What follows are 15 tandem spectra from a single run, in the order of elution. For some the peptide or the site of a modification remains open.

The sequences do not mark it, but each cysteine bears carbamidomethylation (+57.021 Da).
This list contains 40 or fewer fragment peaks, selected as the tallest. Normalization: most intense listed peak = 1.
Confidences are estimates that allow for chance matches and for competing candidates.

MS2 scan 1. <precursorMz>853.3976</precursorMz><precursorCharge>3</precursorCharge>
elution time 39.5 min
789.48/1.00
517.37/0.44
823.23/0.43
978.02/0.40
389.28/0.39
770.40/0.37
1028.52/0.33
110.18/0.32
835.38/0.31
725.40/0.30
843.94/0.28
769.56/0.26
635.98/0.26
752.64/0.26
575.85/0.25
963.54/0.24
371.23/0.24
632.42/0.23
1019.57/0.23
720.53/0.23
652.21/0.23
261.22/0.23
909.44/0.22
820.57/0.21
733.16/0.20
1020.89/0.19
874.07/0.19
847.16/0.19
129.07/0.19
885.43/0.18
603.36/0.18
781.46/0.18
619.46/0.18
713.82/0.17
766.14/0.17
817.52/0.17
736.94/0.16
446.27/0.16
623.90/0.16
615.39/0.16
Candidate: ATDTLTHATAHAHEHGHHDAGQNK isolated at M+1
Reliability: probable, 90%
Fragment annotation:
789.48/1.00 [?]
517.37/0.44 [y5]
823.23/0.43 [y15++]
978.02/0.40 [y18++]
389.28/0.39 [y3 or b4]
770.40/0.37 [?]
1028.52/0.33 [y19++]
110.18/0.32 [imm. H]
835.38/0.31 [?]
725.40/0.30 [?]
843.94/0.28 [?]
769.56/0.26 [y7]
635.98/0.26 [?]
752.64/0.26 [?]
575.85/0.25 [?]
963.54/0.24 [y9]
371.23/0.24 [?]
632.42/0.23 [y6]
1019.57/0.23 [y19-H2O++]
720.53/0.23 [b14-H2O++]
652.21/0.23 [?]
261.22/0.23 [y2]
909.44/0.22 [y17++]
820.57/0.21 [?]
733.16/0.20 [?]
1020.89/0.19 [b19++]
874.07/0.19 [y16++]
847.16/0.19 [precursor-H2O+++]
129.07/0.19 [?]
885.43/0.18 [?]
603.36/0.18 [b6]
781.46/0.18 [?]
619.46/0.18 [?]
713.82/0.17 [?]
766.14/0.17 [?]
817.52/0.17 [b16-H2O++]
736.94/0.16 [?]
446.27/0.16 [y4]
623.90/0.16 [?]
615.39/0.16 [y6-NH3 or y11++]

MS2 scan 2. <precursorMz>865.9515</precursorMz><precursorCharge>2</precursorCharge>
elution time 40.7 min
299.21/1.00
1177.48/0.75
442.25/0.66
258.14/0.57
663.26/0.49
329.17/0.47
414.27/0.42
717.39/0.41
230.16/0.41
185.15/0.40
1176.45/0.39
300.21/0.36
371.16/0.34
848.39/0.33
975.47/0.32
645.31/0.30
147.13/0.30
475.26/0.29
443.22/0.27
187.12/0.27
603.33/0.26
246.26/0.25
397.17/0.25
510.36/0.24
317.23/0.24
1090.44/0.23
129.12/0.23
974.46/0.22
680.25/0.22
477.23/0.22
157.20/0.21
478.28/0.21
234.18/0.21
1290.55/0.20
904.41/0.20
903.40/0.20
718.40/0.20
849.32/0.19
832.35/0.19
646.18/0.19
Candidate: LANELTDAADNKGTAVK
Reliability: confident, 99%
Fragment annotation:
299.21/1.00 [b3]
1177.48/0.75 [?]
442.25/0.66 [?]
258.14/0.57 [?]
663.26/0.49 [?]
329.17/0.47 [?]
414.27/0.42 [?]
717.39/0.41 [y7]
230.16/0.41 [?]
185.15/0.40 [b2]
1176.45/0.39 [?]
300.21/0.36 [?]
371.16/0.34 [?]
848.39/0.33 [?]
975.47/0.32 [?]
645.31/0.30 [?]
147.13/0.30 [y1]
475.26/0.29 [y5]
443.22/0.27 [?]
187.12/0.27 [?]
603.33/0.26 [y6]
246.26/0.25 [y2]
397.17/0.25 [?]
510.36/0.24 [?]
317.23/0.24 [y3]
1090.44/0.23 [?]
129.12/0.23 [y1-H2O]
974.46/0.22 [y10]
680.25/0.22 [?]
477.23/0.22 [?]
157.20/0.21 [a2]
478.28/0.21 [?]
234.18/0.21 [?]
1290.55/0.20 [?]
904.41/0.20 [?]
903.40/0.20 [y9]
718.40/0.20 [y7 iso1]
849.32/0.19 [?]
832.35/0.19 [y8]
646.18/0.19 [?]

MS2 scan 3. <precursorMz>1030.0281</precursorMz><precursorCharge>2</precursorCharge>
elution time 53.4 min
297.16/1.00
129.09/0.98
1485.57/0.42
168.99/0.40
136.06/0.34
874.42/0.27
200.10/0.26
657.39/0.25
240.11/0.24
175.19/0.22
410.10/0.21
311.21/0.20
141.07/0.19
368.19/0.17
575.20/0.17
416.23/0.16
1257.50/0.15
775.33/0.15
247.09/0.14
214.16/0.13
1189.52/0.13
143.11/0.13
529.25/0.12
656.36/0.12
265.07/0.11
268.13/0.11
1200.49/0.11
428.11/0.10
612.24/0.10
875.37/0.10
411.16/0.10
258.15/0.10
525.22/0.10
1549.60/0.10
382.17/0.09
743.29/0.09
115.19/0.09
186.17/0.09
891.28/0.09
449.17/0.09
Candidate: AAAPAKPM(ox)GPNDYMVIGLAR
Reliability: likely, 70%
Other contenders: AAAPAKPMGPNDYM(ox)VIGLAR [unlikely, 20%]
Localization is not certain.
Fragment annotation under the best match:
297.16/1.00 [?]
129.09/0.98 [?]
1485.57/0.42 [?]
168.99/0.40 [?]
136.06/0.34 [imm. Y]
874.42/0.27 [?]
200.10/0.26 [?]
657.39/0.25 [?]
240.11/0.24 [?]
175.19/0.22 [y1]
410.10/0.21 [?]
311.21/0.20 [b4]
141.07/0.19 [?]
368.19/0.17 [?]
575.20/0.17 [?]
416.23/0.16 [y4]
1257.50/0.15 [?]
775.33/0.15 [y14++]
247.09/0.14 [?]
214.16/0.13 [b3]
1189.52/0.13 [?]
143.11/0.13 [b2]
529.25/0.12 [y5]
656.36/0.12 [?]
265.07/0.11 [?]
268.13/0.11 [?]
1200.49/0.11 [?]
428.11/0.10 [?]
612.24/0.10 [?]
875.37/0.10 [?]
411.16/0.10 [?]
258.15/0.10 [?]
525.22/0.10 [?]
1549.60/0.10 [?]
382.17/0.09 [b5]
743.29/0.09 [?]
115.19/0.09 [a2]
186.17/0.09 [a3]
891.28/0.09 [?]
449.17/0.09 [?]

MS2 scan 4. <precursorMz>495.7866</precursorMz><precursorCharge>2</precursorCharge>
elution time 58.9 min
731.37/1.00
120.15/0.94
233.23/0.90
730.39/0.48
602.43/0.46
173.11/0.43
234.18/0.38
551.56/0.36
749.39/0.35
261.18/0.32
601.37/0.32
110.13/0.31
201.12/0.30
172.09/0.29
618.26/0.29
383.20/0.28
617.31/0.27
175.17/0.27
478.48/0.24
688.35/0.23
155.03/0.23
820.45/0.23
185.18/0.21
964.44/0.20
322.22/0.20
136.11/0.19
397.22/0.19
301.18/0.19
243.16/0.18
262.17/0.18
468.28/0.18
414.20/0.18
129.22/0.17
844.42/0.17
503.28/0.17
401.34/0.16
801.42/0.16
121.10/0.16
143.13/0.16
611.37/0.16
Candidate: FLLDANLGK
Reliability: unlikely, 30%
Other contenders: M(ox)LIDTILR [unlikely, 20%]
The fragments do not clearly separate these candidates.
Fragment annotation under the best match:
731.37/1.00 [?]
120.15/0.94 [?]
233.23/0.90 [a2]
730.39/0.48 [y7]
602.43/0.46 [?]
173.11/0.43 [?]
234.18/0.38 [?]
551.56/0.36 [?]
749.39/0.35 [?]
261.18/0.32 [b2]
601.37/0.32 [?]
110.13/0.31 [?]
201.12/0.30 [?]
172.09/0.29 [?]
618.26/0.29 [?]
383.20/0.28 [?]
617.31/0.27 [y6]
175.17/0.27 [?]
478.48/0.24 [?]
688.35/0.23 [?]
155.03/0.23 [?]
820.45/0.23 [?]
185.18/0.21 [?]
964.44/0.20 [?]
322.22/0.20 [?]
136.11/0.19 [?]
397.22/0.19 [?]
301.18/0.19 [?]
243.16/0.18 [b2-H2O]
262.17/0.18 [?]
468.28/0.18 [?]
414.20/0.18 [y4-NH3]
129.22/0.17 [y1-H2O]
844.42/0.17 [b8]
503.28/0.17 [?]
401.34/0.16 [?]
801.42/0.16 [?]
121.10/0.16 [?]
143.13/0.16 [?]
611.37/0.16 [?]

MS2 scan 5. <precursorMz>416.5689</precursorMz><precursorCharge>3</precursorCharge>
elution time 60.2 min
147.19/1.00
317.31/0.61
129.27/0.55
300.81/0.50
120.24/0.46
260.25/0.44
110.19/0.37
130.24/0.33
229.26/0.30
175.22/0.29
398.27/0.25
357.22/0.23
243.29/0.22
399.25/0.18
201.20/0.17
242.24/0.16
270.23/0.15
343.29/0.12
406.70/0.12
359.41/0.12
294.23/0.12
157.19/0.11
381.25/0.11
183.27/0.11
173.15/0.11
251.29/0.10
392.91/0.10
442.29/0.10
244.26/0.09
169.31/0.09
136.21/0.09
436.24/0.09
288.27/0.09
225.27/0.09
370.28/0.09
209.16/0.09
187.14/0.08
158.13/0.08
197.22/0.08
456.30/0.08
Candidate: HLPHDLVAAFK
Reliability: confident, 99%
Fragment annotation:
147.19/1.00 [y1]
317.31/0.61 [?]
129.27/0.55 [?]
300.81/0.50 [b5++]
120.24/0.46 [imm. F]
260.25/0.44 [?]
110.19/0.37 [imm. H]
130.24/0.33 [?]
229.26/0.30 [?]
175.22/0.29 [?]
398.27/0.25 [?]
357.22/0.23 [b6++]
243.29/0.22 [b4++]
399.25/0.18 [?]
201.20/0.17 [?]
242.24/0.16 [?]
270.23/0.15 [?]
343.29/0.12 [?]
406.70/0.12 [b7++]
359.41/0.12 [?]
294.23/0.12 [y2]
157.19/0.11 [?]
381.25/0.11 [?]
183.27/0.11 [?]
173.15/0.11 [?]
251.29/0.10 [b2]
392.91/0.10 [?]
442.29/0.10 [?]
244.26/0.09 [?]
169.31/0.09 [?]
136.21/0.09 [?]
436.24/0.09 [y4]
288.27/0.09 [?]
225.27/0.09 [?]
370.28/0.09 [?]
209.16/0.09 [?]
187.14/0.08 [?]
158.13/0.08 [?]
197.22/0.08 [?]
456.30/0.08 [?]

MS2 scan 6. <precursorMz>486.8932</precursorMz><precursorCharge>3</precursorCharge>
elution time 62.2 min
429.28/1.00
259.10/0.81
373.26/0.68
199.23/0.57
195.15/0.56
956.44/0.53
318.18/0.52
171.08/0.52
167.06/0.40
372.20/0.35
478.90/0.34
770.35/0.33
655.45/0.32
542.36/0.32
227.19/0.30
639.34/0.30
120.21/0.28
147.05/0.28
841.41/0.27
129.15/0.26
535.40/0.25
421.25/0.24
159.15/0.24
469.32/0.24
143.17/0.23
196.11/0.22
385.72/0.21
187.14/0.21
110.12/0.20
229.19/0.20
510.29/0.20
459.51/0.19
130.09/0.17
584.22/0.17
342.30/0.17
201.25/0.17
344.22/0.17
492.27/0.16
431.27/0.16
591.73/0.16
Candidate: EM(ox)LLDAMEHPEK
Reliability: confident, 99%
Fragment annotation:
429.28/1.00 [?]
259.10/0.81 [b2-H2O or y2-NH3]
373.26/0.68 [y3]
199.23/0.57 [?]
195.15/0.56 [?]
956.44/0.53 [y8]
318.18/0.52 [?]
171.08/0.52 [?]
167.06/0.40 [?]
372.20/0.35 [b3-H2O]
478.90/0.34 [y8++]
770.35/0.33 [y6]
655.45/0.32 [?]
542.36/0.32 [?]
227.19/0.30 [?]
639.34/0.30 [y5]
120.21/0.28 [?]
147.05/0.28 [y1]
841.41/0.27 [y7]
129.15/0.26 [y1-H2O]
535.40/0.25 [y9++]
421.25/0.24 [y7++]
159.15/0.24 [?]
469.32/0.24 [?]
143.17/0.23 [?]
196.11/0.22 [?]
385.72/0.21 [y6++]
187.14/0.21 [y3++]
110.12/0.20 [imm. H]
229.19/0.20 [?]
510.29/0.20 [y4]
459.51/0.19 [?]
130.09/0.17 [?]
584.22/0.17 [?]
342.30/0.17 [?]
201.25/0.17 [?]
344.22/0.17 [?]
492.27/0.16 [y4-H2O]
431.27/0.16 [?]
591.73/0.16 [y10++]

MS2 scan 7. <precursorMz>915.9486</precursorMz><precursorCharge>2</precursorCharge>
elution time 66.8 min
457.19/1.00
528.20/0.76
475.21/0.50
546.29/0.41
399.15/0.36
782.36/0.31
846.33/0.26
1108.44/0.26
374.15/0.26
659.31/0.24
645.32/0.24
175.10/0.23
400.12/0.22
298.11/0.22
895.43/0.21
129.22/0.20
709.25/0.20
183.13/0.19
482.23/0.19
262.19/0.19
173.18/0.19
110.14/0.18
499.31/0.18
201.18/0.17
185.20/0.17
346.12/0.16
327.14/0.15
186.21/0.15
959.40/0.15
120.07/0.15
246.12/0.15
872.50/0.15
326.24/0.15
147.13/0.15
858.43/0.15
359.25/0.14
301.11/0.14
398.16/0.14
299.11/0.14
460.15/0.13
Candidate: (pyro)-QYVTALNVIHYM(ox)HDK
Reliability: confident, 98%
Fragment annotation:
457.19/1.00 [b4-H2O]
528.20/0.76 [b5-H2O]
475.21/0.50 [b4]
546.29/0.41 [b5 or y4]
399.15/0.36 [y3]
782.36/0.31 [?]
846.33/0.26 [y6]
1108.44/0.26 [?]
374.15/0.26 [b3]
659.31/0.24 [b6]
645.32/0.24 [?]
175.10/0.23 [?]
400.12/0.22 [?]
298.11/0.22 [?]
895.43/0.21 [?]
129.22/0.20 [?]
709.25/0.20 [y5]
183.13/0.19 [?]
482.23/0.19 [?]
262.19/0.19 [y2]
173.18/0.19 [?]
110.14/0.18 [imm. H]
499.31/0.18 [?]
201.18/0.17 [?]
185.20/0.17 [?]
346.12/0.16 [a3]
327.14/0.15 [?]
186.21/0.15 [?]
959.40/0.15 [y7]
120.07/0.15 [?]
246.12/0.15 [?]
872.50/0.15 [b8]
326.24/0.15 [?]
147.13/0.15 [y1]
858.43/0.15 [?]
359.25/0.14 [?]
301.11/0.14 [?]
398.16/0.14 [?]
299.11/0.14 [?]
460.15/0.13 [?]

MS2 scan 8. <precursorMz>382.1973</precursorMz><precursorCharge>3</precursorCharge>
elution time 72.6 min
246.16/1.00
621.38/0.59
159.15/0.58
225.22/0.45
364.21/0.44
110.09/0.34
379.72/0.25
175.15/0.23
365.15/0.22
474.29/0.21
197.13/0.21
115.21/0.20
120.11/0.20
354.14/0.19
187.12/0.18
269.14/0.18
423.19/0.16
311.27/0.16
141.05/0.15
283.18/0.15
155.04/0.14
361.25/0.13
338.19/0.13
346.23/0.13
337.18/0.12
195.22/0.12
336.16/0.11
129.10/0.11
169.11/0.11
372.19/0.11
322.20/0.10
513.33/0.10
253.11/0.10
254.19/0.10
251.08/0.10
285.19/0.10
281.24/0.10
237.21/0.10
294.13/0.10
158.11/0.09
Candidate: DALSHFLDAR
Reliability: confident, 99%
Fragment annotation:
246.16/1.00 [y2]
621.38/0.59 [y5]
159.15/0.58 [a2]
225.22/0.45 [?]
364.21/0.44 [?]
110.09/0.34 [imm. H]
379.72/0.25 [y6++]
175.15/0.23 [y1]
365.15/0.22 [?]
474.29/0.21 [y4]
197.13/0.21 [?]
115.21/0.20 [?]
120.11/0.20 [imm. F]
354.14/0.19 [?]
187.12/0.18 [b2]
269.14/0.18 [?]
423.19/0.16 [y7++]
311.27/0.16 [y5++]
141.05/0.15 [?]
283.18/0.15 [?]
155.04/0.14 [?]
361.25/0.13 [y3]
338.19/0.13 [?]
346.23/0.13 [?]
337.18/0.12 [?]
195.22/0.12 [?]
336.16/0.11 [b6++]
129.10/0.11 [?]
169.11/0.11 [b2-H2O]
372.19/0.11 [?]
322.20/0.10 [?]
513.33/0.10 [?]
253.11/0.10 [?]
254.19/0.10 [?]
251.08/0.10 [?]
285.19/0.10 [?]
281.24/0.10 [?]
237.21/0.10 [?]
294.13/0.10 [?]
158.11/0.09 [y1-NH3]

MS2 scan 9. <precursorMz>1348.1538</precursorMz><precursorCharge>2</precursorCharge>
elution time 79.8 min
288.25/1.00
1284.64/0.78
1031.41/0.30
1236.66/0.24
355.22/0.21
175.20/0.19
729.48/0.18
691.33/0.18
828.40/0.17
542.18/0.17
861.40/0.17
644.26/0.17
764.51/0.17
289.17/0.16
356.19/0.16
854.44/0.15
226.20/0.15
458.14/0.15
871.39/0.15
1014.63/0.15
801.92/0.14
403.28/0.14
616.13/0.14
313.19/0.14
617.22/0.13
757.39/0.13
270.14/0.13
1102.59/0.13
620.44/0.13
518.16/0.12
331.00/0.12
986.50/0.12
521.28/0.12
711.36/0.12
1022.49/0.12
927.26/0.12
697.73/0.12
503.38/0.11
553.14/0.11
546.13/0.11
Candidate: ASENM(ox)TPQDYIGHHLNNLQLDLR
Reliability: probable, 85%
Fragment annotation:
288.25/1.00 [y2 or b3]
1284.64/0.78 [?]
1031.41/0.30 [?]
1236.66/0.24 [?]
355.22/0.21 [?]
175.20/0.19 [y1]
729.48/0.18 [b7-H2O]
691.33/0.18 [?]
828.40/0.17 [?]
542.18/0.17 [?]
861.40/0.17 [?]
644.26/0.17 [y5]
764.51/0.17 [?]
289.17/0.16 [?]
356.19/0.16 [?]
854.44/0.15 [y7-NH3]
226.20/0.15 [?]
458.14/0.15 [?]
871.39/0.15 [y7]
1014.63/0.15 [?]
801.92/0.14 [?]
403.28/0.14 [y3]
616.13/0.14 [?]
313.19/0.14 [?]
617.22/0.13 [?]
757.39/0.13 [y6]
270.14/0.13 [b3-H2O or y2-H2O]
1102.59/0.13 [?]
620.44/0.13 [?]
518.16/0.12 [?]
331.00/0.12 [?]
986.50/0.12 [?]
521.28/0.12 [a5]
711.36/0.12 [?]
1022.49/0.12 [?]
927.26/0.12 [?]
697.73/0.12 [?]
503.38/0.11 [?]
553.14/0.11 [?]
546.13/0.11 [?]

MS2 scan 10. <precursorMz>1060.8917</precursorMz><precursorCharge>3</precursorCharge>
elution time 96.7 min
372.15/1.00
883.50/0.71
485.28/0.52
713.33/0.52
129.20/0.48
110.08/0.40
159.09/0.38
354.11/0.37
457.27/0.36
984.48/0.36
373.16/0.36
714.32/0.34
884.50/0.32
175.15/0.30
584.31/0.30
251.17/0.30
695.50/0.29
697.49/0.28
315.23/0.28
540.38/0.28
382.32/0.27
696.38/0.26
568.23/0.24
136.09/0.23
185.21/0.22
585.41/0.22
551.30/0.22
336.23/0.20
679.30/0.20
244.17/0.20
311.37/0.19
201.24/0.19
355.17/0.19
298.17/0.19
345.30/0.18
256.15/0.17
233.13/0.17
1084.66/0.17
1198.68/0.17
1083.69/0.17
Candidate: FSHLVEPGLNWKPTFIDDVTPVNVEAVR isolated at M+1
Reliability: probable, 90%
Fragment annotation:
372.15/1.00 [b3]
883.50/0.71 [y8]
485.28/0.52 [b4]
713.33/0.52 [b6]
129.20/0.48 [?]
110.08/0.40 [imm. H]
159.09/0.38 [imm. W]
354.11/0.37 [b3-H2O]
457.27/0.36 [y4-NH3 or a4]
984.48/0.36 [y9]
373.16/0.36 [b3 iso1]
714.32/0.34 [?]
884.50/0.32 [y8 iso1]
175.15/0.30 [y1]
584.31/0.30 [b5]
251.17/0.30 [?]
695.50/0.29 [?]
697.49/0.28 [?]
315.23/0.28 [?]
540.38/0.28 [?]
382.32/0.27 [?]
696.38/0.26 [?]
568.23/0.24 [?]
136.09/0.23 [?]
185.21/0.22 [?]
585.41/0.22 [?]
551.30/0.22 [?]
336.23/0.20 [?]
679.30/0.20 [?]
244.17/0.20 [?]
311.37/0.19 [?]
201.24/0.19 [?]
355.17/0.19 [?]
298.17/0.19 [?]
345.30/0.18 [y3]
256.15/0.17 [y2-H2O]
233.13/0.17 [?]
1084.66/0.17 [?]
1198.68/0.17 [y11]
1083.69/0.17 [y10]

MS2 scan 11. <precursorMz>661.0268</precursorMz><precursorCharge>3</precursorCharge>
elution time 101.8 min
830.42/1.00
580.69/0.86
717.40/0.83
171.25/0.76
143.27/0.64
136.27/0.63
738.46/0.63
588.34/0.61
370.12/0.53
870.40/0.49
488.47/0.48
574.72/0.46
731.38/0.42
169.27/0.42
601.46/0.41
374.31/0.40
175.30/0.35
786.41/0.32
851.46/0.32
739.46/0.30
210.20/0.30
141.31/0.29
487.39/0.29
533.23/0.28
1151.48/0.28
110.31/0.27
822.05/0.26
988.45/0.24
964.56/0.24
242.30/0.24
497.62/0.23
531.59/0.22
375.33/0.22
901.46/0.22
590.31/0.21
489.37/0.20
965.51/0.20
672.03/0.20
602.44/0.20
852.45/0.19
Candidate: KSTAETIVYSALETLAQR
Reliability: confident, 99%
Fragment annotation:
830.42/1.00 [y7 or b8]
580.69/0.86 [?]
717.40/0.83 [y6]
171.25/0.76 [?]
143.27/0.64 [?]
136.27/0.63 [imm. Y]
738.46/0.63 [?]
588.34/0.61 [y5]
370.12/0.53 [b4-H2O]
870.40/0.49 [?]
488.47/0.48 [b9-H2O++]
574.72/0.46 [?]
731.38/0.42 [b7]
169.27/0.42 [?]
601.46/0.41 [?]
374.31/0.40 [y3]
175.30/0.35 [y1]
786.41/0.32 [?]
851.46/0.32 [?]
739.46/0.30 [?]
210.20/0.30 [?]
141.31/0.29 [?]
487.39/0.29 [y4]
533.23/0.28 [?]
1151.48/0.28 [y10 or b11]
110.31/0.27 [?]
822.05/0.26 [?]
988.45/0.24 [y9]
964.56/0.24 [?]
242.30/0.24 [?]
497.62/0.23 [b9++]
531.59/0.22 [?]
375.33/0.22 [?]
901.46/0.22 [y8]
590.31/0.21 [a6]
489.37/0.20 [?]
965.51/0.20 [?]
672.03/0.20 [?]
602.44/0.20 [?]
852.45/0.19 [?]

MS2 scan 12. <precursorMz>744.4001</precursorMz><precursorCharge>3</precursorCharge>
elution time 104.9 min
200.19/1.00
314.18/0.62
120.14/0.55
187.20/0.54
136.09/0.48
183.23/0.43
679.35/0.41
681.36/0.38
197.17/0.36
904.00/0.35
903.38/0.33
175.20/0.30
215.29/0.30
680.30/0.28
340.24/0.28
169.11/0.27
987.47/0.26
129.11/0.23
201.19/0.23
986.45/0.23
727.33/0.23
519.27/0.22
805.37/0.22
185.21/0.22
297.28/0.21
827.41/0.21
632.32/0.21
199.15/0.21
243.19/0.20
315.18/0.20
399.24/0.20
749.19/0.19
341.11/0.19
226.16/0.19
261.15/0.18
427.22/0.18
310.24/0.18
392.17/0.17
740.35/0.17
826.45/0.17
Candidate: AQNIPVLSYLANHFASLSGTK
Reliability: probable, 90%
Fragment annotation:
200.19/1.00 [b2]
314.18/0.62 [b3]
120.14/0.55 [imm. F]
187.20/0.54 [?]
136.09/0.48 [imm. Y]
183.23/0.43 [?]
679.35/0.41 [?]
681.36/0.38 [?]
197.17/0.36 [?]
904.00/0.35 [?]
903.38/0.33 [y17++]
175.20/0.30 [?]
215.29/0.30 [?]
680.30/0.28 [?]
340.24/0.28 [?]
169.11/0.27 [?]
987.47/0.26 [?]
129.11/0.23 [y1-H2O]
201.19/0.23 [?]
986.45/0.23 [b9]
727.33/0.23 [?]
519.27/0.22 [?]
805.37/0.22 [y15++ or b8-H2O]
185.21/0.22 [?]
297.28/0.21 [?]
827.41/0.21 [?]
632.32/0.21 [?]
199.15/0.21 [?]
243.19/0.20 [?]
315.18/0.20 [?]
399.24/0.20 [a4]
749.19/0.19 [?]
341.11/0.19 [?]
226.16/0.19 [?]
261.15/0.18 [?]
427.22/0.18 [b4]
310.24/0.18 [?]
392.17/0.17 [y4]
740.35/0.17 [?]
826.45/0.17 [?]

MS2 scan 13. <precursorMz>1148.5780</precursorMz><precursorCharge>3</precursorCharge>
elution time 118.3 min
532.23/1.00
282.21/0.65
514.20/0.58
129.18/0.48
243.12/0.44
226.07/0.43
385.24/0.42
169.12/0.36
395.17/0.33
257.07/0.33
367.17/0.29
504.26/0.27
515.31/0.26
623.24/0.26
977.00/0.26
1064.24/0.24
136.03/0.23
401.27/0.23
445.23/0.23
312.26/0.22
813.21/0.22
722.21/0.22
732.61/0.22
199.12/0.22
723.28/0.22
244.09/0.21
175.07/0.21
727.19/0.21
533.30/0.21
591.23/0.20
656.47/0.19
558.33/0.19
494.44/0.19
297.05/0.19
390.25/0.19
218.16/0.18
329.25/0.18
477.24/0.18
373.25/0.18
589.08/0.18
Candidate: AANKFPAIIYGGSEAPIAIELDHDQVMNMQAK isolated at M+1
Reliability: probable, 90%
Fragment annotation:
532.23/1.00 [b5]
282.21/0.65 [?]
514.20/0.58 [b5-H2O]
129.18/0.48 [b3++ or y1-H2O]
243.12/0.44 [?]
226.07/0.43 [?]
385.24/0.42 [b4]
169.12/0.36 [?]
395.17/0.33 [?]
257.07/0.33 [b3]
367.17/0.29 [b4-H2O]
504.26/0.27 [a5]
515.31/0.26 [b5-H2O iso1]
623.24/0.26 [?]
977.00/0.26 [y17++]
1064.24/0.24 [b21++ or y9]
136.03/0.23 [imm. Y]
401.27/0.23 [?]
445.23/0.23 [?]
312.26/0.22 [?]
813.21/0.22 [b8]
722.21/0.22 [y6]
732.61/0.22 [?]
199.12/0.22 [?]
723.28/0.22 [?]
244.09/0.21 [?]
175.07/0.21 [?]
727.19/0.21 [?]
533.30/0.21 [b5 iso1]
591.23/0.20 [y5]
656.47/0.19 [?]
558.33/0.19 [?]
494.44/0.19 [?]
297.05/0.19 [?]
390.25/0.19 [?]
218.16/0.18 [y2]
329.25/0.18 [?]
477.24/0.18 [y4]
373.25/0.18 [?]
589.08/0.18 [?]

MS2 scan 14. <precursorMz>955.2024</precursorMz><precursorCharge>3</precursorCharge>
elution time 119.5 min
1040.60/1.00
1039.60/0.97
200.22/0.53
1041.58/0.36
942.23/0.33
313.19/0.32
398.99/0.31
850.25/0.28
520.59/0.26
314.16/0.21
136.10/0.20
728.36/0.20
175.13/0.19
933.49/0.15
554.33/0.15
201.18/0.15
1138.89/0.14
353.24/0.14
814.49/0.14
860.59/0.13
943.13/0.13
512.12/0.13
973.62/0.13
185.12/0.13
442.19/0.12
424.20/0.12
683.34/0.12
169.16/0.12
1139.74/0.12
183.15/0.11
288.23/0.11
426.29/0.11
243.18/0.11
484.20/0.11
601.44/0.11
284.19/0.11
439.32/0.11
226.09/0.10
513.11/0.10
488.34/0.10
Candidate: AQILQQAGTSVLSQANQVPQTVLSLLR
Reliability: probable, 90%
Fragment annotation:
1040.60/1.00 [?]
1039.60/0.97 [?]
200.22/0.53 [b2]
1041.58/0.36 [?]
942.23/0.33 [?]
313.19/0.32 [b3]
398.99/0.31 [?]
850.25/0.28 [?]
520.59/0.26 [?]
314.16/0.21 [?]
136.10/0.20 [?]
728.36/0.20 [?]
175.13/0.19 [y1]
933.49/0.15 [y17++]
554.33/0.15 [b5]
201.18/0.15 [?]
1138.89/0.14 [?]
353.24/0.14 [?]
814.49/0.14 [?]
860.59/0.13 [?]
943.13/0.13 [?]
512.12/0.13 [?]
973.62/0.13 [?]
185.12/0.13 [?]
442.19/0.12 [?]
424.20/0.12 [?]
683.34/0.12 [?]
169.16/0.12 [?]
1139.74/0.12 [?]
183.15/0.11 [b2-NH3]
288.23/0.11 [y2]
426.29/0.11 [b4]
243.18/0.11 [?]
484.20/0.11 [?]
601.44/0.11 [y5]
284.19/0.11 [?]
439.32/0.11 [?]
226.09/0.10 [?]
513.11/0.10 [?]
488.34/0.10 [y4]

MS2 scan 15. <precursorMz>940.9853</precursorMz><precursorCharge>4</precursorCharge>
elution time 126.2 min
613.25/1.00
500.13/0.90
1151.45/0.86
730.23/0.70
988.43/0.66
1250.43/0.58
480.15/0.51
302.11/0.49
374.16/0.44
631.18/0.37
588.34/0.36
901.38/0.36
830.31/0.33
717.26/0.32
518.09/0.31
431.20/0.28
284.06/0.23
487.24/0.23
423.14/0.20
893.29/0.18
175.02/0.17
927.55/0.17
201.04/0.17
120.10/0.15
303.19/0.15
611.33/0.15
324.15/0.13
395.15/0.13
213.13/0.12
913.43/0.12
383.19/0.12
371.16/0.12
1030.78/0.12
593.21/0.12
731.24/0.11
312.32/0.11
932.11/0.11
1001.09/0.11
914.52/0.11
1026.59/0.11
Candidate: QLVAQM(ox)ENAGDEMDTPAVANREILFM(ox)QLLVLLR
Reliability: likely, 65%
Other contenders: QLVAQMENAGDEM(ox)DTPAVANREILFM(ox)QLLVLLR [unlikely, 25%]
Localization is not certain.
Fragment annotation under the best match:
613.25/1.00 [y5]
500.13/0.90 [y4]
1151.45/0.86 [?]
730.23/0.70 [?]
988.43/0.66 [?]
1250.43/0.58 [b23++]
480.15/0.51 [?]
302.11/0.49 [?]
374.16/0.44 [?]
631.18/0.37 [y10++]
588.34/0.36 [?]
901.38/0.36 [?]
830.31/0.33 [y13++]
717.26/0.32 [b13++]
518.09/0.31 [?]
431.20/0.28 [?]
284.06/0.23 [?]
487.24/0.23 [?]
423.14/0.20 [?]
893.29/0.18 [?]
175.02/0.17 [y1]
927.55/0.17 [?]
201.04/0.17 [y3++]
120.10/0.15 [imm. F]
303.19/0.15 [?]
611.33/0.15 [?]
324.15/0.13 [b3-NH3]
395.15/0.13 [b4-NH3]
213.13/0.12 [?]
913.43/0.12 [?]
383.19/0.12 [y3-H2O]
371.16/0.12 [?]
1030.78/0.12 [?]
593.21/0.12 [?]
731.24/0.11 [?]
312.32/0.11 [?]
932.11/0.11 [?]
1001.09/0.11 [?]
914.52/0.11 [?]
1026.59/0.11 [?]

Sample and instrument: Protein digestion was performed with trypsin. The instrument used was Orbitrap Fusion Lumos. Low-resolution MS/MS; allow 0.5 m/z on fragment masses.